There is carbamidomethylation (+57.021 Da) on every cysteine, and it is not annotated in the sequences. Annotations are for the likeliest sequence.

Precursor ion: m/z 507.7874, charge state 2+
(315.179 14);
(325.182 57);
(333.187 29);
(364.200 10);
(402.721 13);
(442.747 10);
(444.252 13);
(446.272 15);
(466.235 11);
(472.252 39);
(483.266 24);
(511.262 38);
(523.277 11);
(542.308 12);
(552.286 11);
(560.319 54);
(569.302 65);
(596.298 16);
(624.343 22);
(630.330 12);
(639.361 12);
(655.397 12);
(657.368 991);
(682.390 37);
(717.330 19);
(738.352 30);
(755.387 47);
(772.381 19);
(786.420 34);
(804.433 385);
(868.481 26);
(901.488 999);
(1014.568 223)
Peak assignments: 333.187 [y2] | 446.272 [y3] | 560.319 [y4] | 657.368 [y5] | 804.433 [y6] | 402.721 [y6(2+)] | 901.488 [y7] | 569.302 [b5] | 682.390 [b6] | 868.481 [b7] | 315.179 [y2-18] | 542.308 [y4-18] | 552.286 [b5-17] | 1014.568 [precursor] | 325.182 [int. PNL] | 472.252 [int. FPNL] | 511.262 [int. PNLW] | 755.387 [int. PFPNLW]
First choice: IPFPNLWK
Assignment confidence: 99%
Alternatives: -
Precursor error: -9.4 ppm
Cleavages seen: 7 of 7
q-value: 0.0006
Protein's organism: Periconia digitata

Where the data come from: The sample was obtained from Periconia digitata. Conditions of this sample: strain: Y3 (CNCM I-4278); material: mycelium. Digested with trypsin. Acquisition was done on timsTOF Pro.